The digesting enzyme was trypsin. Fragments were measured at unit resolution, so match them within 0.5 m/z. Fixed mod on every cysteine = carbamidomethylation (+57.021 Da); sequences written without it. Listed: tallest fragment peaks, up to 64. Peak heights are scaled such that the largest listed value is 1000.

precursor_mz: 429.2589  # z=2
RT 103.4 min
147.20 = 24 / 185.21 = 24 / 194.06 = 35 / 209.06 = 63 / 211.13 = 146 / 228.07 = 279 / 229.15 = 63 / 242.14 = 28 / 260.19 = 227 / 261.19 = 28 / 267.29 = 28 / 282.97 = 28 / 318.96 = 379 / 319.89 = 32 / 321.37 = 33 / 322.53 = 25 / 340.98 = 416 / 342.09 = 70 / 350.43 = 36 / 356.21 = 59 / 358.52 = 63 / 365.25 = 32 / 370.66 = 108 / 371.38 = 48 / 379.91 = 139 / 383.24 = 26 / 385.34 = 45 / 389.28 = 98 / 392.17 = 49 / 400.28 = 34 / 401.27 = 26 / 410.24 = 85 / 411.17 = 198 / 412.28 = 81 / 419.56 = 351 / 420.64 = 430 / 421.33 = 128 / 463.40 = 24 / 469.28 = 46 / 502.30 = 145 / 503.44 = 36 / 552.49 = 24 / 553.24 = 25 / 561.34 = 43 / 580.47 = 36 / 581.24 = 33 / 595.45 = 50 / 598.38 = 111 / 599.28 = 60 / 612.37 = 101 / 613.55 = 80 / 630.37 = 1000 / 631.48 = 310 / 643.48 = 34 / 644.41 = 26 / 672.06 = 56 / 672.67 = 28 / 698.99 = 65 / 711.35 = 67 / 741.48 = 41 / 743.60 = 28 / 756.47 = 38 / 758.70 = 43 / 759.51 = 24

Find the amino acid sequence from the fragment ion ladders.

Precursor m/z = 429.2589, charge = 2+, neutral mass = 856.503 Da.

y series, C-terminal end first, starting from the mass of water plus a proton (19.018):
y1 147.20: +128.18 = K/Q
y2 260.19: +112.99 = L/I
y3 389.28: +129.09 = E
y4 502.30: +113.02 = L/I
y5 630.37: +128.07 = K/Q
Intact peptide (MH+) less the final y ion: 227.14 = possibly A + R, or K/Q + V, or L/I + N (order not shown)

b ions: N-terminus first, starting mass one proton (1.007):
b2 228.07: +227.06 = possibly A + R, or K/Q + V, or L/I + N (order not shown)
b3 356.21: +128.14 = K/Q
b4 469.28: +113.07 = L/I
b5 598.38: +129.10 = E
b6 711.35: +112.97 = L/I
Delta (MH+ - H2O - last b): 128.15 = K/Q

Combined: <gap 227.06>(K/Q)LEL(K/Q). These steps give only the mass of each gap. L = Leu or Ile.

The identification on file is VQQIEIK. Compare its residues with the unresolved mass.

Gap 227.06 -> VQ (227.127)
The peptide's calculated mass is 856.502 Da.

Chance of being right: 99%
Fragment ions: 147.20 -> y1 +K, 260.19 -> y2 +I, 389.28 -> y3 +E, 502.30 -> y4 +I, 630.37 -> y5 +Q, 379.91 -> y6²⁺ +Q, 228.07 -> b2 +VQ, 356.21 -> b3 +Q, 469.28 -> b4 +I, 598.38 -> b5 +E, 711.35 -> b6 +I, 242.14 -> y2-H2O, 612.37 -> y5-H2O, 370.66 -> y6-H2O²⁺, 211.13 -> b2-NH3, 420.64 -> parent-H2O²⁺, 503.44 -> y4 13C, 631.48 -> y5 13C